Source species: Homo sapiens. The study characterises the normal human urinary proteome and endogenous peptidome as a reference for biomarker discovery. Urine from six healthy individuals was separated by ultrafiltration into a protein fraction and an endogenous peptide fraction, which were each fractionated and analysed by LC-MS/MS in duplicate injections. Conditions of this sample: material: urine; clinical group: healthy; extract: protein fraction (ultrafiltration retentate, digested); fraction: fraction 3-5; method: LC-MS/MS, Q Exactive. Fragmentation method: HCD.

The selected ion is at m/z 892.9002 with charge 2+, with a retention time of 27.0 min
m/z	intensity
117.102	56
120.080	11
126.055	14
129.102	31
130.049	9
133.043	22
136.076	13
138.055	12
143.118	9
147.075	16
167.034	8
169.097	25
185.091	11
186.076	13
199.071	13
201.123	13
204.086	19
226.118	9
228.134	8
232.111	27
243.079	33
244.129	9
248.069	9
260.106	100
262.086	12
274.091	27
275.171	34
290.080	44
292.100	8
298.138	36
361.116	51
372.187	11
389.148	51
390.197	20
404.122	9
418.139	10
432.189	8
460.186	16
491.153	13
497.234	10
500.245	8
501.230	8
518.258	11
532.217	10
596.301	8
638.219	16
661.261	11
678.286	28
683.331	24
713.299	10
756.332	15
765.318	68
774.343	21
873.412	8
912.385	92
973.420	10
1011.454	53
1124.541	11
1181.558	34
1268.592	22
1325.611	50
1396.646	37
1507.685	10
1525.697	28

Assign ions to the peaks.
120.080 imm(F); 130.049 y(1)-NH3; 133.043 imm(C(cam)); 147.075 y(1); 232.111 a(2); 244.129 int(DK); 248.069 int(SC(cam)); 260.106 b(2); 262.086 int(C(cam)E-CO); 275.171 y(2); 290.080 int(C(cam)E); 361.116 int(C(cam)EA); 372.187 y(3)-H2O; 389.148 b(3); 390.197 y(3); 404.122 int(C(cam)QD); 418.139 int(C(cam)EAG); 432.189 a(4); 460.186 b(4); 491.153 int(SC(cam)QD); 500.245 y(4)-H2O; 501.230 y(4)-NH3; 518.258 y(4); 532.217 int(C(cam)QDK); 661.261 b(7); 678.286 y(5); 756.332 b(8)-H2O; 765.318 y(6); 774.343 b(8); 873.412 b(9); 912.385 y(7); 1011.454 y(8); 1124.541 y(9); 1181.558 y(10); 1268.592 y(11); 1325.611 y(12); 1396.646 y(13); 1507.685 y(14)-H2O; 1525.697 y(14)

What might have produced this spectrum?
VC(cam)EAGSGLVFSC(cam)QDKQ (confidence 0.99)